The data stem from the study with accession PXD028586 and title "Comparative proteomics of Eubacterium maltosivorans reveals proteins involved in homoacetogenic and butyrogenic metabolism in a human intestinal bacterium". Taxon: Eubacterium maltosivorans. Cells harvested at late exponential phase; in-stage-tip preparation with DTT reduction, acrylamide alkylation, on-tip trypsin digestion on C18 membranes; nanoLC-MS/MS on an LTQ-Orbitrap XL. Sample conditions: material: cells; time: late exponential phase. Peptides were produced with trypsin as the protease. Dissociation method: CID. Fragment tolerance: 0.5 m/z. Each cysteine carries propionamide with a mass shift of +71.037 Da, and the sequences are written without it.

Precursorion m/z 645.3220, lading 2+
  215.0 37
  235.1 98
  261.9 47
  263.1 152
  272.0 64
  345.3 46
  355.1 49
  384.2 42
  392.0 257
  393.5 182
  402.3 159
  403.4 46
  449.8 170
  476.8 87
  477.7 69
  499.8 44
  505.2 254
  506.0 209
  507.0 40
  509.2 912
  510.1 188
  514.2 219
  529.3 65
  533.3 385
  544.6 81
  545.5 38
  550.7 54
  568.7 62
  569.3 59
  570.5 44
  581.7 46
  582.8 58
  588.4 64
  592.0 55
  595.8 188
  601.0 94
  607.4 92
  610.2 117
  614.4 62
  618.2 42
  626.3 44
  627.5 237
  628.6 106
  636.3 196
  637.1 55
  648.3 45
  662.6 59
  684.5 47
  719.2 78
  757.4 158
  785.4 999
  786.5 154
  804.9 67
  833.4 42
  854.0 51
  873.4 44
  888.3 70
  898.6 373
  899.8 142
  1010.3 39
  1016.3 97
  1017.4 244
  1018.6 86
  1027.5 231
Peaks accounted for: y3 at 345.3, y4 at 402.3, y5 at 533.3, y6 at 648.3, y7 at 785.4, y7²⁺ at 393.5, y8 at 898.6, y8²⁺ at 449.8, y9 at 1027.5, y9²⁺ at 514.2, y10²⁺ at 595.8, b2 at 263.1, b3 at 392.0, b4 at 505.2, b6 at 757.4, b7 at 888.3, a2 at 235.1, p-H2O²⁺ at 636.3, y4 isotope at 403.4, y7 isotope at 786.5, y8 isotope at 899.8
Leading candidate: VYEIHDMGIGR (0.99)
Modifications: none; Bonds covered: 8 of 10; Species: Eubacterium maltosivorans; Residues the ladder does not order: I9-R11